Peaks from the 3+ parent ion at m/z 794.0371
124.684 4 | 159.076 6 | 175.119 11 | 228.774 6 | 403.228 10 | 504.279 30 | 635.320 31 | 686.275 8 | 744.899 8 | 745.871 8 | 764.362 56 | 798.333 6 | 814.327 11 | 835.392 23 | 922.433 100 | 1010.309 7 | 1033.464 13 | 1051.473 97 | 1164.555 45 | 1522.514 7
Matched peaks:
175.119  y(1)
403.228  y(3)
504.279  y(4)
635.320  y(5)
764.362  y(6)
835.392  y(7)
922.433  y(8)
1051.473  y(9)
1164.555  y(10)
686.275  b(6)
814.327  b(8)
1033.464  y(9)-H2O
159.076  a(2)
What it could be:
* ADPSWEGATSTLLESAEMTVER [confident]
Modifications: none; Molecular formula: C100H158N26O39S; Theoretical neutral mass: 2379.0900 Da; Precursor error: -0.2 ppm; Matched intensity: 91%; Source protein: GTPase-activating protein and VPS9 domain-containing protein 1 (LOC113494592, A0A7E5VKT0); Position in protein: 1466-1487; Measured neutral mass: 2379.089 Da

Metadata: The study's record names Spodoptera frugiperda and Trichoplusia ni. The sample: strain: High Five; material: cells; extract: tryptic peptides, high pH reversed-phase prefractionated; method: MaxQuant Andromeda peak list, HCD FTMS. Enzymatic digestion was performed using trypsin. The peak lists were processed by MaxQuant, which moves fragments of known charge to their 1+ m/z.